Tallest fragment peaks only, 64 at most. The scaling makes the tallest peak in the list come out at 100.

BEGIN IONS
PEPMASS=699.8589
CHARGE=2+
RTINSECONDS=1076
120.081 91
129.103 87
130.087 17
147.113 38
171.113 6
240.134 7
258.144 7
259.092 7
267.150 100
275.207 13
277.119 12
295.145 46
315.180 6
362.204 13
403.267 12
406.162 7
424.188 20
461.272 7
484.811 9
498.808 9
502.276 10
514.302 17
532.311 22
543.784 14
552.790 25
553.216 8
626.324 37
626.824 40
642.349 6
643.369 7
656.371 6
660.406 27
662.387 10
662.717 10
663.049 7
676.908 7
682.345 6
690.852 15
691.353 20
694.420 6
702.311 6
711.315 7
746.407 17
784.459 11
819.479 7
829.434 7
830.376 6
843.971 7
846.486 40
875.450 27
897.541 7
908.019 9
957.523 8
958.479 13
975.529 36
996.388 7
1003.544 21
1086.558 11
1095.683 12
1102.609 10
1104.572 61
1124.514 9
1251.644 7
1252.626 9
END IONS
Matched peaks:
147.113 y_1
275.207 y_2
403.267 y_3
532.311 y_4
660.406 y_5
846.486 y_6
975.529 y_7
1104.572 y_8
552.790 y_8++
1251.644 y_9
626.324 y_9++
295.145 b_2
424.188 b_3
1124.514 b_8
129.103 y_1-H2O
130.087 y_1-NH3
514.302 y_4-H2O
957.523 y_7-H2O
1086.558 y_8-H2O
543.784 y_8-H2O++
267.150 a_2
690.852 precursor-H2O++
240.134 internal-KE-H2O
258.144 internal-KE
259.092 internal-EE
277.119 internal-FE
315.180 internal-WK
406.162 internal-FEE
120.081 imm F
626.824 y_9++ M+1
691.353 precursor-H2O++ M+1
Peptide call: FFEEWKEQKK, 99%
Theoretical neutral mass: 1397.6980 Da
Precursor mass error: +3.8 ppm
Matched intensity: 73%
Bonds covered: 9 of 9
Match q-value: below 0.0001
Stretches of unproven order: none
Looks chimeric with: IGIKEDKIVVKEGEVVSQK/3 at m/z 700.08, with b_2 171.113, y_3 362.204, y_4 461.272, y_7 746.407, b_7 784.459, y_8 875.450, b_8 897.541, y_9 1003.544, b_10 1095.683, y_10 1102.609

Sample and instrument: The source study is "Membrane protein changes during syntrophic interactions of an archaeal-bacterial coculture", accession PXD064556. Species in the dataset: Nitratidesulfovibrio vulgaris str. Hildenborough and Methanococcus maripaludis S2. The sample: treatment: monoculture; material: whole cells; medium: CCMA medium, anaerobic, 37 °C; time: stationary phase. The proteins had been digested by trypsin. MS2 spectra: HCD, acquired on Orbitrap Exploris 480.